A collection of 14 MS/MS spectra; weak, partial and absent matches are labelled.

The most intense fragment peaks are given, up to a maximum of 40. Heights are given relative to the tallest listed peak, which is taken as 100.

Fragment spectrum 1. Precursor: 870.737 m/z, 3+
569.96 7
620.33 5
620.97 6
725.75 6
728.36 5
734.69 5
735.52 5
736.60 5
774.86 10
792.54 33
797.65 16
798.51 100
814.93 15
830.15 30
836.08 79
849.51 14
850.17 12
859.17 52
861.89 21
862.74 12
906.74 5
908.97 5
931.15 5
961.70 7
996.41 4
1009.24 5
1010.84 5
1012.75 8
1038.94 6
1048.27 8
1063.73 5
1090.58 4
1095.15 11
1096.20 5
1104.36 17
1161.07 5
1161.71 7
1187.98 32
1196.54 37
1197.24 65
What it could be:
1. ANHGLTGDAATETNN[Deamidated]YIDYAINALS	0.25
2. ANHGLTGDAATETN[Deamidated]NYIDYAINALS	0.20
3. AN[Deamidated]HGLTGDAATETNNYIDYAINALS	0.10
4. ANHGLTGDAATETNNYIDYAIN[Deamidated]ALS	0.05
Positional isomers that this scan does not fully resolve.
Measured neutral mass: 2609.189 Da
Assignments, taking the likeliest candidate: [(569.96, "b12 2+"), (620.33, "b13 2+"), (849.51, "y8-NH3"), (1095.15, "b21-H2O 2+"), (1104.36, "b21 2+"), (1161.07, "b22 2+"), (1196.54, "b23 2+")]

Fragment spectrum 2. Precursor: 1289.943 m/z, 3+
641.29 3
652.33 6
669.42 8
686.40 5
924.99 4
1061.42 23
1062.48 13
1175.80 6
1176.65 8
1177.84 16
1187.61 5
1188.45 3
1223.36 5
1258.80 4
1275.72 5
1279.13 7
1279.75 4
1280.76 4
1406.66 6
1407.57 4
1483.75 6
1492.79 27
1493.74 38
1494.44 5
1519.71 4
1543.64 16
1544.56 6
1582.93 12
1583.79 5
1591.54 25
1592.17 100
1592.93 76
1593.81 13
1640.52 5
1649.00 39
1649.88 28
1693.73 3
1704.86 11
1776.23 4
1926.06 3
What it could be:
1. AEENQNPTPEEAAIVEAGAVSQLLTEN[Deamidated]GFSHESLER	0.80
Measured neutral mass: 3866.807 Da
Assignments: [(669.42, "b6-NH3"), (686.40, "b6"), (1061.42, "y9"), (1062.48, "y9 iso1"), (1176.65, "y10"), (1187.61, "y22 2+"), (1279.75, "y24 2+"), (1406.66, "y12"), (1407.57, "y12 iso1"), (1483.75, "y28-H2O 2+"), (1492.79, "y28 2+"), (1519.71, "y13"), (1543.64, "y29 2+"), (1582.93, "y30-H2O 2+"), (1592.17, "y30 2+"), (1649.00, "y31 2+"), (1704.86, "b16-H2O")]

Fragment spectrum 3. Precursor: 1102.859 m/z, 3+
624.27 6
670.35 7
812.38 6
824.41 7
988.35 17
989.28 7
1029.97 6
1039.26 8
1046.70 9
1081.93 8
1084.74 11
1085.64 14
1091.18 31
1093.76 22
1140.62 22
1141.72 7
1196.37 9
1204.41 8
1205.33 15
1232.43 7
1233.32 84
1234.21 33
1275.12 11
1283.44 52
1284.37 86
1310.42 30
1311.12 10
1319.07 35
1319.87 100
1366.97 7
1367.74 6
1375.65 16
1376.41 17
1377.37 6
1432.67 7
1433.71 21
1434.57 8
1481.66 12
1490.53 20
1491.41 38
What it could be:
1. VGAVDDLATGQSTFMVEMNETANILNHASDR	0.90
Modifications: none
Molecular formula: C137H220N40O51S2
Bond coverage: 9 of 30
Measured neutral mass: 3305.555 Da
Assignments: [(670.35, "b7"), (812.38, "y7"), (824.41, "b9-H2O"), (1046.70, "y18 2+"), (1140.62, "y20 2+"), (1204.41, "y21 2+"), (1233.32, "y22 2+"), (1283.44, "y23 2+"), (1310.42, "y24-H2O 2+ or y24-NH3 2+"), (1319.07, "y24 2+"), (1375.65, "y25 2+"), (1481.66, "y27-H2O 2+"), (1490.53, "y27 2+")]

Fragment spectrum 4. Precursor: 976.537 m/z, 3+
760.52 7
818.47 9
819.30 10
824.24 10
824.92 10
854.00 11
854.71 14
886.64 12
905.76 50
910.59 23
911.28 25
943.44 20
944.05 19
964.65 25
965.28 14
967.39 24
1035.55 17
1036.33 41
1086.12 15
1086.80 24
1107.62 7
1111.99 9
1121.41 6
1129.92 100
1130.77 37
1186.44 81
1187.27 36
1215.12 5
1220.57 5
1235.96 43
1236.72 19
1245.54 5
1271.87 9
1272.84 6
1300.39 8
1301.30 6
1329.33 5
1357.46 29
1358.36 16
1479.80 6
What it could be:
1. VN[Deamidated]GGQVLSTHIIARPHENLEYVLPIR as its M+1 isotope	0.70
2. VNGGQ[Deamidated]VLSTHIIARPHENLEYVLPIR as its M+1 isotope	0.20
Measured neutral mass: 2926.589 Da (M+1 peak)
Assignments, taking the likeliest candidate: [(760.52, "y6"), (818.47, "y13 2+"), (824.24, "y21 3+"), (854.00, "y14 2+"), (905.76, "b17 2+"), (910.59, "y15 2+"), (943.44, "y25 3+"), (967.39, "y16 2+"), (1035.55, "y17 2+"), (1086.12, "y18 2+"), (1107.62, "b11"), (1129.92, "y19 2+"), (1186.44, "y20 2+"), (1215.12, "b22 2+"), (1220.57, "b12"), (1235.96, "y21 2+"), (1245.54, "y10"), (1271.87, "b23 2+"), (1479.80, "y12")]

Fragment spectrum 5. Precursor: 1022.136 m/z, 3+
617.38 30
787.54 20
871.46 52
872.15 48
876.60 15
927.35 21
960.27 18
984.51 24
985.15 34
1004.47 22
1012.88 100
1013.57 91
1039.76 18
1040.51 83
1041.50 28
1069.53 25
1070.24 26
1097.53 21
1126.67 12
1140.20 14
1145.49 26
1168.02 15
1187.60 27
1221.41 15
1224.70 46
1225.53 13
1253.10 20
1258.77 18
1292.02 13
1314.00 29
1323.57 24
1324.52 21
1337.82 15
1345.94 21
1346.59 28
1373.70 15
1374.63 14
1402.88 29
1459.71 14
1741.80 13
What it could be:
1. C[Carbamidomethyl]HGN[Deamidated]GDATLLGPEPEAADLDDQGLGWLNK	0.85
Modifications: carbamidomethylation on C1 and deamidation on N4
Molecular formula: C130H198N36O48S
Bond coverage: 14 of 28
Measured neutral mass: 3063.386 Da
Assignments: [(617.38, "y5"), (787.54, "y7"), (871.46, "y16 2+"), (927.35, "b9"), (960.27, "b19 2+"), (984.51, "y18 2+"), (1004.47, "y19-NH3 2+ or y19-H2O 2+"), (1012.88, "y19 2+"), (1040.51, "b10"), (1041.50, "b10 iso1"), (1069.53, "y20 2+ or a11"), (1097.53, "b11"), (1145.49, "y10"), (1168.02, "b23 2+"), (1224.70, "b24 2+"), (1253.10, "b25 2+"), (1258.77, "y11"), (1323.57, "b13"), (1324.52, "b13 iso1"), (1345.94, "b26 2+"), (1373.70, "y12"), (1374.63, "y12 iso1"), (1402.88, "b27 2+"), (1459.71, "b28 2+"), (1741.80, "y16")]

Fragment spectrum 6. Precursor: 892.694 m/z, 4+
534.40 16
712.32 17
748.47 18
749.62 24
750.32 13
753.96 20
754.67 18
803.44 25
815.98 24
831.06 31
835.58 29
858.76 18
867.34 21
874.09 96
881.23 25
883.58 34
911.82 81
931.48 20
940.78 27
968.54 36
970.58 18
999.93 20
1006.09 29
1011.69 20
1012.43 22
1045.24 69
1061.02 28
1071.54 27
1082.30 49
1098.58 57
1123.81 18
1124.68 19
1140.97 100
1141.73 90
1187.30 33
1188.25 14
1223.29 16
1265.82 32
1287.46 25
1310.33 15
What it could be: no peptide assigned
Measured neutral mass: 3566.747 Da

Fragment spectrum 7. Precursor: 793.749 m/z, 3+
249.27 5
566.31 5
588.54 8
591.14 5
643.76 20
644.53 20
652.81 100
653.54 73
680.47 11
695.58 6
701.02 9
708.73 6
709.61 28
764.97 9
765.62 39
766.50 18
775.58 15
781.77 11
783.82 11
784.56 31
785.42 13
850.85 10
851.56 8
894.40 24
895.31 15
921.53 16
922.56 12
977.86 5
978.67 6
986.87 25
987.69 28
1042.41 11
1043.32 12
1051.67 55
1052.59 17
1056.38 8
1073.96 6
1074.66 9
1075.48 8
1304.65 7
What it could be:
1. YLEGQSIGIIPPGEDKN[Deamidated]GKPHK as its M+1 isotope	0.80
Measured neutral mass: 2378.225 Da (M+1 peak)
Assignments: [(249.27, "a2"), (566.31, "y5"), (591.14, "b5"), (643.76, "y12-H2O 2+"), (652.81, "y12 2+"), (709.61, "y13 2+"), (765.62, "y14 2+"), (850.85, "y16 2+"), (894.40, "y17 2+"), (986.87, "y19 2+"), (1051.67, "y20 2+"), (1074.66, "b10"), (1304.65, "y12")]

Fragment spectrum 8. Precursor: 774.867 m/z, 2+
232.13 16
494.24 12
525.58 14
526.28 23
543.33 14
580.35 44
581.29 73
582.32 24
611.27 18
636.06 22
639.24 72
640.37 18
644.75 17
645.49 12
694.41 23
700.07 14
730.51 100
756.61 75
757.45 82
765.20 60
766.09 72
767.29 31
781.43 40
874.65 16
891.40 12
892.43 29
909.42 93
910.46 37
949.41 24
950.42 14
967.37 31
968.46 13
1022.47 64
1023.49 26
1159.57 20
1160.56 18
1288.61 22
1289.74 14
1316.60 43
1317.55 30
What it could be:
1. MQEHIQSISFDGR as its M+1 isotope	0.99
Modifications: none
Molecular formula: C65H102N20O22S
Bond coverage: 9 of 12
Measured neutral mass: 1547.719 Da (M+1 peak)
Assignments: [(232.13, "y2 or a2"), (494.24, "y4"), (526.28, "b4"), (580.35, "y10 2+"), (581.29, "y5"), (582.32, "y5 iso1"), (611.27, "a5"), (639.24, "b5"), (640.37, "b5 iso1"), (644.75, "y11 2+"), (694.41, "y6"), (700.07, "y12-H2O 2+"), (765.20, "p-H2O 2+"), (781.43, "y7"), (891.40, "y8-H2O"), (892.43, "y8-NH3"), (909.42, "y8"), (910.46, "y8 iso1"), (949.41, "b8-H2O"), (967.37, "b8"), (968.46, "b8 iso1"), (1022.47, "y9"), (1023.49, "y9 iso1"), (1159.57, "y10"), (1160.56, "y10 iso1"), (1288.61, "y11"), (1289.74, "y11 iso1"), (1316.60, "b11"), (1317.55, "b11 iso1")]

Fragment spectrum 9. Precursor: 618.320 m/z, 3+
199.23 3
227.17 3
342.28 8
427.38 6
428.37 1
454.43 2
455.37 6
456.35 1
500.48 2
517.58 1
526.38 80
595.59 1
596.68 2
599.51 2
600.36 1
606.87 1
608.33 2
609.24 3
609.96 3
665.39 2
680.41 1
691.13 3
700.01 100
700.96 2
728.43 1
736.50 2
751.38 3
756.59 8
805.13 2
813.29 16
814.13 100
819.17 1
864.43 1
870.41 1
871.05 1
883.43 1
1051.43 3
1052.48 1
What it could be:
1. LIDIPVSNC[Carbamidomethyl]IN[Deamidated]SEIHK	0.45
2. LIDIPVSN[Deamidated]C[Carbamidomethyl]INSEIHK	0.35
Positional isomers that this scan does not fully resolve.
Measured neutral mass: 1851.938 Da
Assignments, taking the likeliest candidate: [(227.17, "b2"), (342.28, "b3"), (455.37, "b4"), (456.35, "b4 iso1"), (526.38, "y4"), (691.13, "y12-H2O 2+"), (700.01, "y12 2+"), (756.59, "y13 2+"), (814.13, "y14 2+")]

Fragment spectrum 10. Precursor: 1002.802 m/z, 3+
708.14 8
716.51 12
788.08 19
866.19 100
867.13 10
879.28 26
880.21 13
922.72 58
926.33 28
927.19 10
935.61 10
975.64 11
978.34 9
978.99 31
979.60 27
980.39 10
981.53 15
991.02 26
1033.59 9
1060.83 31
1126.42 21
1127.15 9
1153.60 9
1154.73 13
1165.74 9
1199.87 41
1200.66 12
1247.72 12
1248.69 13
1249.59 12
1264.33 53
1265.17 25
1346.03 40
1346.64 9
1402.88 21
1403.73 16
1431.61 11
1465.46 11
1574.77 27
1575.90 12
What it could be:
1. SNNYEM[Oxidation]MYILRPDLSEEQVQEVSSK as its M+1 isotope	0.70
2. SNNYEMM[Oxidation]YILRPDLSEEQVQEVSSK as its M+1 isotope	0.30
Positional isomers that this scan does not fully resolve.
Measured neutral mass: 3005.384 Da (M+1 peak)
Assignments, taking the likeliest candidate: [(716.51, "b11 2+"), (788.08, "y14 2+"), (866.19, "y15 2+"), (879.28, "b14 2+"), (922.72, "y16 2+ or b15 2+"), (935.61, "y23 3+"), (978.99, "y17 2+"), (1033.59, "y9"), (1060.83, "y18 2+"), (1126.42, "y19 2+"), (1199.87, "y20 2+"), (1264.33, "y21 2+"), (1346.03, "y22 2+"), (1402.88, "y23 2+"), (1431.61, "b11"), (1574.77, "y14"), (1575.90, "y14 iso1")]

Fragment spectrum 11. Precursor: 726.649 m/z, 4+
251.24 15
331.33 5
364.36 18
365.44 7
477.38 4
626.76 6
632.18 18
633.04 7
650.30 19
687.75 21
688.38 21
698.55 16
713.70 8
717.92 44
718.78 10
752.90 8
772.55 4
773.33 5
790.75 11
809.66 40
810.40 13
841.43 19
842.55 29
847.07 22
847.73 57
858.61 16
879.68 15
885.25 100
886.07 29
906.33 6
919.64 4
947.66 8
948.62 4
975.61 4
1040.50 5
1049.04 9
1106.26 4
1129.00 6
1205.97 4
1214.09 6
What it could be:
1. LHLIGLC[Carbamidomethyl]SDGGVHSHLNHLLGLLDLAK as its M+1 isotope	0.90
2. LHLIGLC[Carbamidomethyl]SDGGVHSHLN[Deamidated]HLLGLLDLAK	0.10
The extra dalton could be deamidation or an isotope peak.
Modifications: carbamidomethylation on C7
Molecular formula: C129H212N38O36S
Bond coverage: 12 of 26
Measured neutral mass: 2902.567 Da (M+1 peak)
Assignments, taking the likeliest candidate: [(251.24, "b2"), (331.33, "y3"), (364.36, "b3"), (477.38, "b4"), (632.18, "y18 3+"), (650.30, "b18 3+"), (687.75, "b19 3+"), (752.90, "y21 3+"), (772.55, "y14 2+"), (790.75, "y22 3+"), (809.66, "y23 3+"), (841.43, "y15 2+ or y24-H2O 3+"), (842.55, "y8"), (858.61, "b24 3+"), (885.25, "y25 3+"), (906.33, "b17 2+"), (947.66, "y18 2+"), (1049.04, "y20 2+"), (1129.00, "y21 2+"), (1214.09, "y23 2+")]

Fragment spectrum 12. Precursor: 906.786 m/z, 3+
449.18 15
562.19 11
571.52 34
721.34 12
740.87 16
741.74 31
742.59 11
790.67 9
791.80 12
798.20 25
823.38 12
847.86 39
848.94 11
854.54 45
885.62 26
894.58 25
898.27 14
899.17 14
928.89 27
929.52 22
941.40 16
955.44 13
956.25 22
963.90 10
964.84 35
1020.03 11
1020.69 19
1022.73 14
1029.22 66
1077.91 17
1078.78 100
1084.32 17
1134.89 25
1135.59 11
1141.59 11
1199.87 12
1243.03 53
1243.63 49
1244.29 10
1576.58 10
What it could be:
1. TMSEIVEAYVNPELPPEEWKLDK as its M+1 isotope	0.98
Modifications: none
Molecular formula: C123H189N27O40S
Bond coverage: 11 of 22
Measured neutral mass: 2717.336 Da (M+1 peak)
Assignments: [(449.18, "b4"), (562.19, "b5"), (571.52, "y9 2+"), (740.87, "y12 2+"), (798.20, "y13 2+"), (847.86, "y14 2+"), (928.89, "y15 2+"), (941.40, "b17-H2O 2+"), (964.84, "y16 2+"), (1020.03, "y17-H2O 2+"), (1029.22, "y17 2+"), (1078.78, "y18 2+"), (1141.59, "y9"), (1199.87, "y20 2+"), (1243.03, "y21 2+"), (1576.58, "b14")]

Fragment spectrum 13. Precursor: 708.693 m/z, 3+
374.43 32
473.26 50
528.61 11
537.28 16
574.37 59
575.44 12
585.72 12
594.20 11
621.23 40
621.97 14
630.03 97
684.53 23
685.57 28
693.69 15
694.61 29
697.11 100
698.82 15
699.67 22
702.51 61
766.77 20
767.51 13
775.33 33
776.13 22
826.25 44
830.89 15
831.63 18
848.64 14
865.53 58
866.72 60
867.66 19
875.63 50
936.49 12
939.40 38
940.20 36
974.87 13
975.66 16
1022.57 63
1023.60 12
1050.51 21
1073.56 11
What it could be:
1. FRQDLGNIENAYQTVQAR as its M+1 isotope	0.99
Modifications: none
Molecular formula: C91H143N29O30
Bond coverage: 10 of 17
Measured neutral mass: 2123.057 Da (M+1 peak)
Assignments: [(374.43, "y3"), (473.26, "y4"), (528.61, "b9-H2O 2+"), (537.28, "b9 2+"), (574.37, "y5"), (575.44, "y5 iso1"), (594.20, "b10 2+"), (630.03, "b11 2+"), (684.53, "y6-H2O"), (702.51, "y6"), (775.33, "b13 2+"), (826.25, "b14 2+"), (831.63, "b7"), (865.53, "y7"), (866.72, "b15-H2O 2+"), (875.63, "b15 2+"), (936.49, "y8"), (939.40, "b16 2+"), (974.87, "b17 2+"), (1050.51, "y9"), (1073.56, "b9")]

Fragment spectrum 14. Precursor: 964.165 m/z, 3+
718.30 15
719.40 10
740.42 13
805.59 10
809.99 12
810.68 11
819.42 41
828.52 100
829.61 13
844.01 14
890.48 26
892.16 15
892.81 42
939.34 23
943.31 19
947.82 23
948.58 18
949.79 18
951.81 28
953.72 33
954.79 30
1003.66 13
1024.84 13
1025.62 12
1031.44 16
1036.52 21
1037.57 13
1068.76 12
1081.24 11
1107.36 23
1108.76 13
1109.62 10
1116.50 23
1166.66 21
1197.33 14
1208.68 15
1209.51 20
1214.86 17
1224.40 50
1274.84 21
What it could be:
1. ELVTPTGAAIATTLATDFC[Carbamidomethyl]QPPAMTLAK as its M+1 isotope	0.90
Modifications: carbamidomethylation on C19
Molecular formula: C127H209N31O41S2
Bond coverage: 6 of 27
Measured neutral mass: 2889.473 Da (M+1 peak)
Assignments: [(740.42, "y13 2+"), (828.52, "y8"), (829.61, "y8 iso1"), (953.72, "b10"), (1116.50, "y10"), (1208.68, "b13-H2O"), (1224.40, "y24 2+"), (1274.84, "y25 2+")]

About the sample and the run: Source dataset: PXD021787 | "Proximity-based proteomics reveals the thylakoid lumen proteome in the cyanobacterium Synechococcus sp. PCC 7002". Organisms in this study: Synechococcus sp. and Picosynechococcus sp. PCC 7002. Digestion of the proteins employed trypsin. These spectra were measured on Q Exactive HF-X. The fragment scans are low resolution (about ±0.5 m/z).